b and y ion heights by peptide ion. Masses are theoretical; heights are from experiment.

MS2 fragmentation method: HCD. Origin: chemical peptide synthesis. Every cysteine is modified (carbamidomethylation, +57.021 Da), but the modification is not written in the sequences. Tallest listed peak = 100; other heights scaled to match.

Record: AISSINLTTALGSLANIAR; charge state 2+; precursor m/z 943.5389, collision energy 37
175.119 / 32% [y1]
185.128 / 49% [b2]
246.156 / 13% [y2]
272.160 / 11% [b3]
359.193 / 16% [b4]
359.240 / 8% [y3]
473.283 / 13% [y4]
544.320 / 14% [y5]
586.320 / 8% [b6]
657.404 / 10% [y6]
699.404 / 8% [b7]
744.436 / 17% [y7]
801.458 / 80% [y8]
914.542 / 58% [y9]
985.579 / 49% [y10]
1086.627 / 68% [y11]
1187.674 / 100% [y12]
1300.758 / 30% [y13]
1414.801 / 68% [y14]

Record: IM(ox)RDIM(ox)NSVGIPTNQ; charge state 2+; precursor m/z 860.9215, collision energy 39
147.076 / 46% [y1]
261.119 / 73% [y2]
362.167 / 20% [y3]
459.220 / 100% [y4]
497.228 / 10% [b8²⁺]
532.255 / 6% [b4]
645.339 / 5% [b5]
792.374 / 7% [b6]
929.469 / 9% [y9]
1149.539 / 9% [b10]
1262.623 / 10% [b11]

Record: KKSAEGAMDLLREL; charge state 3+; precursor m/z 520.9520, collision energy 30
129.102 / 11% [b2²⁺]
132.102 / 12% [y1]
257.197 / 5% [b2]
261.145 / 1% [y2]
265.668 / 2% [y4²⁺]
272.658 / 1% [b5²⁺]
301.169 / 2% [b6²⁺]
322.211 / 10% [y5²⁺]
336.687 / 20% [b7²⁺]
344.229 / 1% [b3]
402.208 / 12% [b8²⁺]
415.266 / 3% [b4]
417.246 / 40% [y3]
445.244 / 11% [y7²⁺]
459.721 / 43% [b9²⁺]
480.763 / 1% [y8²⁺]
509.273 / 2% [y9²⁺]
516.263 / 10% [b10²⁺]
530.330 / 100% [y4]
544.309 / 12% [b5]
572.805 / 2% [b11²⁺]
573.795 / 1% [y10²⁺]
601.330 / 8% [b6]
643.414 / 58% [y5]
650.856 / 5% [b12²⁺]
672.367 / 54% [b7]
715.377 / 8% [b13²⁺]
716.877 / 2% [y13²⁺]
758.441 / 98% [y6]
803.408 / 7% [b8]
889.481 / 21% [y7]
918.435 / 13% [b9]
960.518 / 1% [y8]
1017.540 / 1% [y9]
1031.519 / 2% [b10]

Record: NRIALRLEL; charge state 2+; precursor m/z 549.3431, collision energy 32
132.102 / 17% [y1]
261.145 / 7% [y2]
271.151 / 34% [b2]
284.682 / 2% [b5²⁺]
362.732 / 59% [b6²⁺]
374.229 / 3% [y3]
384.235 / 8% [b3]
419.275 / 12% [b7²⁺]
455.272 / 16% [b4]
483.796 / 100% [b8²⁺]
492.322 / 5% [y8²⁺]
530.330 / 12% [y4]
568.357 / 22% [b5]
643.414 / 20% [y5]
714.451 / 79% [y6]
724.458 / 3% [b6]
827.535 / 93% [y7]
966.584 / 5% [b8]

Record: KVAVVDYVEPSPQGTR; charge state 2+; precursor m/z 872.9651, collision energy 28
175.119 / 6% [y1]
228.171 / 8% [b2]
299.208 / 9% [b3]
333.188 / 3% [y3]
398.276 / 26% [b4]
497.345 / 24% [b5]
558.299 / 11% [y5]
612.372 / 22% [b6]
645.331 / 2% [y6]
742.384 / 100% [y7]
759.383 / 2% [y14²⁺]
775.435 / 14% [b7]
871.427 / 62% [y8]
874.503 / 19% [b8]
970.495 / 49% [y9]
1003.546 / 24% [b9]
1133.559 / 55% [y10]
1187.631 / 2% [b11]
1248.585 / 87% [y11]
1347.654 / 79% [y12]
1446.722 / 22% [y13]
1517.759 / 44% [y14]
1616.828 / 8% [y15]

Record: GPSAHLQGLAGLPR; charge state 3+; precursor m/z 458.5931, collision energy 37
155.081 / 10% [b2]
175.119 / 15% [y1]
225.608 / 1% [b5²⁺]
242.114 / 2% [b3]
257.161 / 1% [y5²⁺]
272.172 / 34% [y2]
282.150 / 3% [b6²⁺]
346.180 / 4% [b7²⁺]
385.256 / 8% [y3]
442.277 / 73% [y4]
450.210 / 6% [b5]
513.314 / 100% [y5]
531.314 / 7% [y10²⁺]
563.294 / 5% [b6]
566.833 / 1% [y11²⁺]
610.349 / 2% [y12²⁺]
626.398 / 7% [y6]
683.420 / 41% [y7]
691.352 / 6% [b7]
748.374 / 14% [b8]
811.478 / 26% [y8]
861.458 / 2% [b9]
924.562 / 22% [y9]
1061.621 / 1% [y10]

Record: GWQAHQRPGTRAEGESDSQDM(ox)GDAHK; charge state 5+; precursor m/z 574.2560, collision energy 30
147.113 / 33% [y1]
244.108 / 63% [b2]
337.650 / 29% [y6²⁺]
355.209 / 13% [y3]
372.167 / 14% [b3]
395.163 / 21% [y7²⁺]
432.715 / 15% [b7²⁺]
527.257 / 65% [y5]
621.954 / 100% [b17³⁺]
650.965 / 48% [b18³⁺]
674.293 / 29% [y6]
731.993 / 32% [b20³⁺]
789.320 / 41% [y7]
932.428 / 19% [b17²⁺]
975.944 / 18% [b18²⁺]

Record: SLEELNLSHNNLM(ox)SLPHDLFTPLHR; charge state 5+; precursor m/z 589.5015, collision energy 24
156.593 / 1% [y2²⁺]
175.119 / 5% [y1]
201.123 / 100% [b2]
213.135 / 1% [y3²⁺]
261.661 / 52% [y4²⁺]
312.178 / 15% [y2]
312.185 / 15% [y5²⁺]
330.166 / 17% [b3]
385.719 / 1% [y6²⁺]
411.556 / 5% [y10³⁺]
425.262 / 9% [y3]
442.261 / 1% [y7²⁺]
459.209 / 9% [b4]
478.261 / 1% [y12³⁺]
512.259 / 1% [b9²⁺]
522.315 / 79% [y4]
527.273 / 6% [y13³⁺]
564.968 / 11% [y14³⁺]
568.304 / 5% [y9²⁺]
572.293 / 11% [b5]
602.982 / 1% [y15³⁺]
616.830 / 57% [y10²⁺]
623.362 / 12% [y5]
626.302 / 4% [b11²⁺]
640.996 / 1% [y16³⁺]
673.372 / 3% [y11²⁺]
682.844 / 29% [b12²⁺]
686.336 / 3% [b6]
686.683 / 10% [y17³⁺]
715.693 / 56% [y18³⁺]
716.888 / 30% [y12²⁺]
725.356 / 1% [b19³⁺]
753.388 / 36% [y19³⁺]
756.362 / 1% [b13²⁺]
770.431 / 10% [y6]
790.406 / 48% [y13²⁺]
791.402 / 68% [y20³⁺]
799.420 / 1% [b7]
829.097 / 39% [y21³⁺]
846.948 / 8% [y14²⁺]
856.420 / 1% [b15²⁺]
872.111 / 6% [y22³⁺]
878.107 / 1% [b23³⁺]
883.515 / 5% [y7]
903.970 / 2% [y15²⁺]
960.991 / 4% [y16²⁺]
973.475 / 2% [b17²⁺]
998.542 / 4% [y8]
1029.521 / 2% [y17²⁺]
1030.989 / 1% [b18²⁺]
1073.036 / 1% [y18²⁺]
1087.531 / 3% [b19²⁺]
1135.601 / 1% [y9]
1161.065 / 2% [b20²⁺]
1232.653 / 3% [y10]

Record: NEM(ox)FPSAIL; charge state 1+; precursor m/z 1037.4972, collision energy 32
244.093 / 26% [b2]
245.186 / 2% [y2]
391.128 / 100% [b3]
500.308 / 46% [y5]
538.197 / 19% [b4]
647.376 / 12% [y6]
793.319 / 7% [b7]
906.403 / 4% [b8]